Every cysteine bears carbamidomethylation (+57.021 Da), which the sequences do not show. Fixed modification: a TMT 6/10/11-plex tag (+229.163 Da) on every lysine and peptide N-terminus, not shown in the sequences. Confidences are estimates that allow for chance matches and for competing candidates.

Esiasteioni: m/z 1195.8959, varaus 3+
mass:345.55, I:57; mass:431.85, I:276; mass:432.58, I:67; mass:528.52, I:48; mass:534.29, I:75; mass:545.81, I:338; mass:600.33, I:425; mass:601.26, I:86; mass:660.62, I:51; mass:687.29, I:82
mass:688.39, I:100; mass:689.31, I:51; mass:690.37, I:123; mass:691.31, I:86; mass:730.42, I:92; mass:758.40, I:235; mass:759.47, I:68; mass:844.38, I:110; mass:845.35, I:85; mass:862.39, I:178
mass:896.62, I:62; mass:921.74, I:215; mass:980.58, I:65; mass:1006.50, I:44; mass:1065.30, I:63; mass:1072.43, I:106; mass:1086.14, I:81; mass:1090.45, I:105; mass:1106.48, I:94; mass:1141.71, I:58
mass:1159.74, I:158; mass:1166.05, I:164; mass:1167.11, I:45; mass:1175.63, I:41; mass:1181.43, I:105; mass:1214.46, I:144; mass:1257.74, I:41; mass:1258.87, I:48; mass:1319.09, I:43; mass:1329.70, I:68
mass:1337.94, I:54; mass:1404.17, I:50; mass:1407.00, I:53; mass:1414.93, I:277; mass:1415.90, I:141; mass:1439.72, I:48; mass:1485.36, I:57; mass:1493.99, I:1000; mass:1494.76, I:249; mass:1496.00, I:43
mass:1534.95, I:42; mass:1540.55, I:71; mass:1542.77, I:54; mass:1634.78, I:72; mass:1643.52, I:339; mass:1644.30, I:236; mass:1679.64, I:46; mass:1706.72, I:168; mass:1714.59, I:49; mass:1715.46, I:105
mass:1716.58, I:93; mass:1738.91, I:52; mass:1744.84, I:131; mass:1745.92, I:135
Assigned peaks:
* 431.85 = y7++
* 534.29 = y4
* 545.81 = y9++
* 600.33 = b4
* 601.26 = b4 iso1
* 687.29 = b5
* 690.37 = y5
* 730.42 = a6
* 758.40 = b6
* 759.47 = b6 iso1
* 844.38 = y7-H2O
* 862.39 = y7
* 921.74 = y16++ or b17++
* 1006.50 = y18++
* 1072.43 = b9
* 1090.45 = y9
* 1166.05 = y21++
* 1214.46 = y22++
* 1257.74 = y23++
* 1414.93 = y26++
* 1439.72 = b27-H2O++
* 1493.99 = y28++
* 1643.52 = y31++
* 1706.72 = b31++
* 1744.84 = y15 or b16
Hits:
1. APSDSAPGCSPCTGGLPANIQLDIDGDRETER, near certain, 99%
PTMs: only the fixed ones
Mass error: -0.4 ppm
Share of listed intensity explained: 61%
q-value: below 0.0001
Organism: Homo sapiens
Precursor neutral mass: 3584.666 Da

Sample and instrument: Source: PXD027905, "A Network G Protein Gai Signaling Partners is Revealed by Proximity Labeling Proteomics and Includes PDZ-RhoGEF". This sample is of Homo sapiens origin. Digestion: trypsin. Instrument and fragmentation method: Orbitrap Fusion, CID. Fragment masses are of low resolution, good to about 0.5 m/z.